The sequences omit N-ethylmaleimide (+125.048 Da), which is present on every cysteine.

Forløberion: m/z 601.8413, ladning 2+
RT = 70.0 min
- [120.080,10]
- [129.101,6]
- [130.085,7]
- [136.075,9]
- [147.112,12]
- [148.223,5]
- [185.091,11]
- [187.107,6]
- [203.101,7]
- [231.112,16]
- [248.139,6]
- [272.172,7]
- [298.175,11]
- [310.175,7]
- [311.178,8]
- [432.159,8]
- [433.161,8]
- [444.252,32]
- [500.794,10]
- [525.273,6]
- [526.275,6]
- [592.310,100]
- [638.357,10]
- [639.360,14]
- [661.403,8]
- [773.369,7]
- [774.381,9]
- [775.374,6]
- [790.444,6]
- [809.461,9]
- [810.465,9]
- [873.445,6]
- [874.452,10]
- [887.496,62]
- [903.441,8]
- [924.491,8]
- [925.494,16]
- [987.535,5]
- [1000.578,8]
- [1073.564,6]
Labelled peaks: 272.172: y2, 661.403: y5, 790.444: y6, 887.496: y7, 444.252: y7(2+), 1000.578: y8, 500.794: y8(2+), 203.101: b2, 185.091: b2-18, 298.175: b3-18, 136.075: Imm-Y
Candidate peptides:
1) TTLPEYLLPR, confident
Mods: none; Chemical formula: C56H91N13O16; Calculated monoisotopic mass: 1201.6707 Da; Precursor mass error: -2.2 ppm; Backbone bonds with an ion: 5 of 9; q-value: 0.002; Protein's organism: Rhodotorula toruloides; Observed mass: 1201.668 Da; Stretches of unproven order: Y6-L8, P9-R10

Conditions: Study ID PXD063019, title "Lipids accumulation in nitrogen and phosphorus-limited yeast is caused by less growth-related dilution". Organisms in this study: Yarrowia lipolytica and Rhodotorula toruloides. Recorded for this sample: strain: IFO0880; material: cells; method: label-free data-dependent acquisition, Orbitrap Fusion Lumos. Enzyme: trypsin. Peptides were fragmented with HCD.